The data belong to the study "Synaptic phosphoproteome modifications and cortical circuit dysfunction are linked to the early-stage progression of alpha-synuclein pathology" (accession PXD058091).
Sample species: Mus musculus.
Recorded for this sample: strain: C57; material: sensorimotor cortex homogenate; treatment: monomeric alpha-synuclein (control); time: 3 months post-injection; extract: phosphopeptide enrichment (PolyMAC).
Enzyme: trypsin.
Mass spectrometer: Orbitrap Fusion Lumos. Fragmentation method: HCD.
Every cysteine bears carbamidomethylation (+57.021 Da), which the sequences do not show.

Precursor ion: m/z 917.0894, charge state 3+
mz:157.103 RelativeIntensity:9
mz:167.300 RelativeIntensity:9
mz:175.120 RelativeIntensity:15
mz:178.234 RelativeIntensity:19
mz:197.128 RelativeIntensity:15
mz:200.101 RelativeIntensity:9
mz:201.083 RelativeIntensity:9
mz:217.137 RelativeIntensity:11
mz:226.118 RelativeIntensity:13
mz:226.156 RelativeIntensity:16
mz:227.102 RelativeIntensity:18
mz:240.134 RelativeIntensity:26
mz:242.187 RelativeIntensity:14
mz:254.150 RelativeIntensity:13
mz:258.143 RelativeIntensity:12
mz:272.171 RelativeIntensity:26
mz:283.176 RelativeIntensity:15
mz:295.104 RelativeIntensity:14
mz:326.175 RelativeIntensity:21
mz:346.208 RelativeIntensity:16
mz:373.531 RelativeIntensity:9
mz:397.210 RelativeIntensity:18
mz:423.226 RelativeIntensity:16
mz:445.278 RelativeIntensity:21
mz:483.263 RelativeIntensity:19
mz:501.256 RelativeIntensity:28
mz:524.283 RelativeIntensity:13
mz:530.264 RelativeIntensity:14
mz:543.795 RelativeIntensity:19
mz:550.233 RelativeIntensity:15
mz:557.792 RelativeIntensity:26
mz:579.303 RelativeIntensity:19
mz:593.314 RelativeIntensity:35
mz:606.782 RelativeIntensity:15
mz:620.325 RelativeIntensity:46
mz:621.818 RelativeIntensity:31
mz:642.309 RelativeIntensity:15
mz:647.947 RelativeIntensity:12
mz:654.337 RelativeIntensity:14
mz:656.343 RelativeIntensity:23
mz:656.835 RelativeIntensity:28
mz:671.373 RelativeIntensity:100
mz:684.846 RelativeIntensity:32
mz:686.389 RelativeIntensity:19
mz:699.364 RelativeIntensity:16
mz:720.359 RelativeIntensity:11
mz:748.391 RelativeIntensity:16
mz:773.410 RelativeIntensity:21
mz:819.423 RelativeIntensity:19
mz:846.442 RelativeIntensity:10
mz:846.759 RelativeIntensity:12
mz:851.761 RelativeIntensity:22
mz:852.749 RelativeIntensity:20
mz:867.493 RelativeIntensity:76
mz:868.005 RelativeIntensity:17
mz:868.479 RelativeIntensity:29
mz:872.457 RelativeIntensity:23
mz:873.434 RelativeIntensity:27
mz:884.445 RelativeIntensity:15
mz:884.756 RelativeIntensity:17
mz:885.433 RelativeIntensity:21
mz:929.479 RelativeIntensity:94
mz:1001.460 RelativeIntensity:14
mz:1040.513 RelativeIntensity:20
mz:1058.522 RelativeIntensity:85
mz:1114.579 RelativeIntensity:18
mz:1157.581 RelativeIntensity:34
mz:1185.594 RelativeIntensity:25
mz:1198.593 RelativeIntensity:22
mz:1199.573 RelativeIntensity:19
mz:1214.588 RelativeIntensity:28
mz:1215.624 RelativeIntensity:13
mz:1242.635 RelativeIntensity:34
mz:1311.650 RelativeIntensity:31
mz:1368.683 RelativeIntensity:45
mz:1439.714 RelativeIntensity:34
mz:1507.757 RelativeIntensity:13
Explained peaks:
- y1, 175.120
- internal AGP, 226.118
- b3-H2O, 240.134
- internal PGV, 254.150
- b3, 258.143
- y2, 272.171
- b5-H3PO4, 483.263
- b10-H3PO4++, 550.233
- y11++, 579.303
- b11-H3PO4++, 606.782
- b6-H3PO4, 620.325
- b12-H3PO4++, 642.309
- y13++, 656.343
- y14++, 684.846
- y6, 686.389
- y15++, 720.359
- y8, 872.457
- y18++, 884.445
- y9, 929.479
- y10-H2O, 1040.513
- y10, 1058.522
- y11, 1157.581
- y13, 1311.650
- y14, 1368.683
- y15, 1439.714
Shortlist:
1. GSLS(ph)RHPS(ph)SQLAGPGVEGGEGTQKPR (prob. 0.60)
2. GSLS(ph)RHPSS(ph)QLAGPGVEGGEGTQKPR (prob. 0.25)
3. GS(ph)LSRHPS(ph)SQLAGPGVEGGEGTQKPR (prob. 0.10)
These differ only in where the modification sits.
Protein match: Proline-rich transmembrane protein 2 (Prrt2, E9PUL5) | Species: Mus musculus | Precursor neutral mass: 2748.246 Da